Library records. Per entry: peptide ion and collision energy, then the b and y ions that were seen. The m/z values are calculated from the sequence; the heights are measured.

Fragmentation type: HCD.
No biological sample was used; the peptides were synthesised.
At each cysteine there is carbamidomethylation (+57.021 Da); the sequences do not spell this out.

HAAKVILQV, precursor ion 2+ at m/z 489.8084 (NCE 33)
118.086 : 131 [y1]
209.103 : 980 [b2]
246.145 : 424 [y2]
254.156 : 61 [b5++]
280.140 : 232 [b3]
310.698 : 333 [b6++]
359.229 : 111 [y3]
367.240 : 283 [b7++]
408.235 : 293 [b4]
431.269 : 192 [b8++]
507.304 : 596 [b5]
620.388 : 1000 [b6]
699.476 : 30 [y6]
733.472 : 556 [b7]
770.513 : 151 [y7]
841.551 : 121 [y8]
861.531 : 61 [b8]

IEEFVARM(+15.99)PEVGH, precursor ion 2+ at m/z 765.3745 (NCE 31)
156.077 : 1000 [y1]
213.098 : 943 [y2]
243.134 : 364 [b2]
312.167 : 295 [y3]
372.177 : 261 [b3]
441.209 : 23 [y4]
519.245 : 80 [b4]
538.262 : 182 [y5]
579.790 : 68 [y10++]
609.795 : 23 [b10++]
618.313 : 34 [b5]
644.311 : 205 [y11++]
685.297 : 45 [y6]
708.832 : 102 [y12++]
841.398 : 80 [y7]
845.452 : 125 [b7]
912.436 : 182 [y8]
992.487 : 125 [b8]
1011.504 : 102 [y9]
1158.572 : 68 [y10]
1218.582 : 182 [b10]
1287.615 : 80 [y11]
1317.651 : 205 [b11]
1374.672 : 250 [b12]

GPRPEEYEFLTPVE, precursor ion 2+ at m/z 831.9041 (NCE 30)
148.060 : 50 [y1]
247.129 : 150 [y2]
311.183 : 50 [b3]
344.182 : 1000 [y3]
445.229 : 170 [y4]
479.717 : 50 [b8++]
537.278 : 30 [b5]
553.251 : 90 [b9++]
609.793 : 40 [b10++]
660.317 : 80 [b11++]
666.321 : 70 [b6]
708.843 : 20 [b12++]
829.384 : 40 [b7]
958.427 : 170 [b8]
1105.495 : 150 [b9]
1218.579 : 140 [b10]
1319.627 : 380 [b11]

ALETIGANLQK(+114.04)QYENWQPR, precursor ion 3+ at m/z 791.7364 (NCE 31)
175.119 : 110 [y1]
185.128 : 880 [b2]
272.172 : 1000 [y2]
314.171 : 260 [b3]
400.230 : 460 [y3]
415.219 : 380 [b4]
528.303 : 40 [b5]
585.324 : 30 [b6]
586.310 : 310 [y4]
627.346 : 20 [b11++]
681.831 : 150 [y9++]
700.353 : 500 [y5]
745.860 : 100 [y10++]
802.402 : 130 [y11++]
829.395 : 580 [y6]
837.428 : 50 [b14++]
859.424 : 150 [y12++]
883.488 : 20 [b9]
894.942 : 80 [y13++]
923.453 : 620 [y14++]
979.995 : 250 [y15++]
992.458 : 770 [y7]
1030.519 : 170 [y16++]
1095.040 : 110 [y17++]
1120.517 : 630 [y8]
1362.655 : 330 [y9]
1490.714 : 160 [y10]
1603.798 : 50 [y11]

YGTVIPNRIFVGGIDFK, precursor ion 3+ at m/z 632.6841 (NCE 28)
147.113 : 154 [y1]
221.092 : 96 [b2]
294.181 : 539 [y2]
322.140 : 77 [b3]
409.208 : 96 [y3]
421.208 : 58 [b4]
633.354 : 1000 [y11++]
636.335 : 58 [y6]
681.880 : 789 [y12++]
735.404 : 38 [y7]
738.422 : 327 [y13++]
787.956 : 135 [y14++]
838.480 : 96 [y15++]
866.991 : 173 [y16++]
882.472 : 19 [y8]

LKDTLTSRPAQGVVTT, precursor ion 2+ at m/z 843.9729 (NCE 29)
120.066 : 40 [y1]
221.113 : 270 [y2]
242.186 : 300 [b2]
320.182 : 60 [y3]
357.213 : 220 [b3]
458.261 : 140 [b4]
571.345 : 150 [b5]
604.330 : 30 [y6]
606.341 : 80 [b11++]
634.852 : 410 [b12++]
672.393 : 60 [b6]
675.367 : 160 [y7]
684.386 : 1000 [b13++]
733.920 : 820 [b14++]
759.425 : 20 [b7]
772.420 : 90 [y8]
784.444 : 350 [b15++]
787.431 : 80 [y15++]
915.526 : 240 [b8]
928.521 : 70 [y9]
1012.579 : 20 [b9]
1015.553 : 200 [y10]
1083.616 : 70 [b10]
1116.601 : 410 [y11]
1211.674 : 140 [b11]
1229.685 : 150 [y12]
1268.696 : 80 [b12]
1330.733 : 160 [y13]
1367.764 : 230 [b13]
1445.759 : 410 [y14]
1466.833 : 160 [b14]

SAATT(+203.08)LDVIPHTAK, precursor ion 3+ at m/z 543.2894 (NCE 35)
147.113 : 160 [y1]
159.076 : 340 [b2]
218.150 : 40 [y2]
230.114 : 240 [b3]
319.198 : 170 [y3]
331.161 : 70 [b4]
456.257 : 120 [y4]
497.290 : 30 [y9++]
553.309 : 1000 [y5]
666.393 : 140 [y6]
765.462 : 100 [y7]
880.489 : 270 [y8]
993.573 : 170 [y9]

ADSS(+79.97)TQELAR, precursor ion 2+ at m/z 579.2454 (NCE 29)
175.119 : 340 [y1]
187.071 : 930 [b2]
246.156 : 520 [y2]
274.103 : 200 [b3]
308.674 : 70 [y5++]
359.198 : 80 [y6++]
359.240 : 520 [y3]
486.213 : 150 [y8++]
488.283 : 1000 [y4]
543.727 : 110 [y9++]
616.341 : 980 [y5]
717.389 : 510 [y6]
884.387 : 290 [y7]
971.419 : 210 [y8]

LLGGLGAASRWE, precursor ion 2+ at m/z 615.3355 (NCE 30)
227.175 : 360 [b2]
284.197 : 90 [b3]
334.140 : 30 [y2]
341.218 : 290 [b4]
445.230 : 20 [y8++]
448.769 : 10 [b10++]
454.302 : 60 [b5]
490.241 : 40 [y3]
502.251 : 20 [y10++]
558.793 : 30 [y11++]
577.273 : 150 [y4]
582.361 : 10 [b7]
648.310 : 290 [y5]
719.347 : 180 [y6]
776.369 : 1000 [y7]
889.453 : 130 [y8]
896.531 : 40 [b10]
946.474 : 140 [y9]
1003.496 : 950 [y10]
1116.580 : 90 [y11]

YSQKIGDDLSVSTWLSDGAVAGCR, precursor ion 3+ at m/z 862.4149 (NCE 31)
175.119 : 210 [y1]
251.103 : 70 [b2]
392.171 : 210 [y3]
454.211 : 50 [b8++]
463.208 : 340 [y4]
507.256 : 60 [b4]
554.269 : 60 [b10++]
562.277 : 200 [y5]
620.340 : 100 [b5]
633.314 : 100 [y6]
690.335 : 520 [y7]
792.389 : 40 [b7]
805.362 : 340 [y8]
847.425 : 40 [b15++]
892.394 : 1000 [y9]
907.416 : 70 [b8]
948.455 : 30 [b17++]
1005.478 : 500 [y10]
1012.484 : 30 [b19++]
1020.500 : 90 [b9]
1107.532 : 100 [b10]
1191.557 : 200 [y11]
1206.600 : 100 [b11]
1292.605 : 70 [y12]
1293.632 : 70 [b12]
1379.637 : 70 [y13]
1394.680 : 40 [b13]

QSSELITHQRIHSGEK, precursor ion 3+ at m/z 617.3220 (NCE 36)
147.113 : 550 [y1]
216.098 : 240 [b2]
276.155 : 60 [y2]
333.177 : 220 [y3]
420.209 : 610 [y4]
546.289 : 440 [y9++]
557.268 : 240 [y5]
596.813 : 1000 [y10++]
653.355 : 970 [y11++]
670.352 : 70 [y6]
709.897 : 510 [y12++]
774.418 : 150 [y13++]
817.934 : 410 [y14++]
826.453 : 80 [y7]
852.427 : 60 [b15++]
861.450 : 290 [y15++]
954.512 : 290 [y8]
1091.570 : 130 [y9]
1192.618 : 210 [y10]

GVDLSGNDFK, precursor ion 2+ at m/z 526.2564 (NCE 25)
147.113 : 30 [y1]
157.097 : 500 [b2]
272.124 : 670 [b3]
294.181 : 130 [y2]
385.208 : 110 [b4]
390.698 : 20 [y7++]
409.208 : 30 [y3]
448.211 : 40 [y8++]
472.240 : 90 [b5]
523.251 : 30 [y4]
580.273 : 390 [y5]
667.305 : 1000 [y6]
758.332 : 10 [b8]
780.389 : 290 [y7]
895.416 : 920 [y8]